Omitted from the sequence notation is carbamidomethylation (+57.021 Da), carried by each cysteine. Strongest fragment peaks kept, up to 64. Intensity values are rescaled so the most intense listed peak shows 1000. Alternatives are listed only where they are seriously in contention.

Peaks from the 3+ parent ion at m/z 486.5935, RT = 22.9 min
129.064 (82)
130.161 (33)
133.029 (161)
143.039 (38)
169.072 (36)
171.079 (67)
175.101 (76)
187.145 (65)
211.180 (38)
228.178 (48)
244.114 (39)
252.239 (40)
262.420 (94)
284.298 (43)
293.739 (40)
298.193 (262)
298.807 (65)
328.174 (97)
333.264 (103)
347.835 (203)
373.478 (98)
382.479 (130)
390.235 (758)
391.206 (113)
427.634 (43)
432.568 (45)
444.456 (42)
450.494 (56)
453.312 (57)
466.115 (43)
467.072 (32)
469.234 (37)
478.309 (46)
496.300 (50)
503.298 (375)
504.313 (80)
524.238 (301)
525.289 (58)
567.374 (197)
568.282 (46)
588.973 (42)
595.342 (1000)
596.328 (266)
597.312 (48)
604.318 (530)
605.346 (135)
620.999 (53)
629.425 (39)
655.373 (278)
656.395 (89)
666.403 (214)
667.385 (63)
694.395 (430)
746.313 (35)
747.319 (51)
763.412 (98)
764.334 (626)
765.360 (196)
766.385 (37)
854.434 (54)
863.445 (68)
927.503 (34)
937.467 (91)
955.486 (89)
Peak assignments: y5 (503.30); y8 +VCT (863.45); b7 (595.34); b8 +V (694.40); b9 +C (854.43); b10 +T (955.49); b10-H2O (937.47); b10-H2O++ (469.23)
Possible sequences:
- ARPGAAAVCTLGGTR [85%]
- something unlisted [15%]
Modified residues: only the fixed ones | Chemical formula: C59H104N22O19S | Theoretical neutral mass: 1456.7569 Da | Bond coverage: 4 of 14 | Neutral mass: 1456.759 Da

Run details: Sample conditions: run type: standard. Precursor fragmentation: HCD. Origin: chemical peptide synthesis.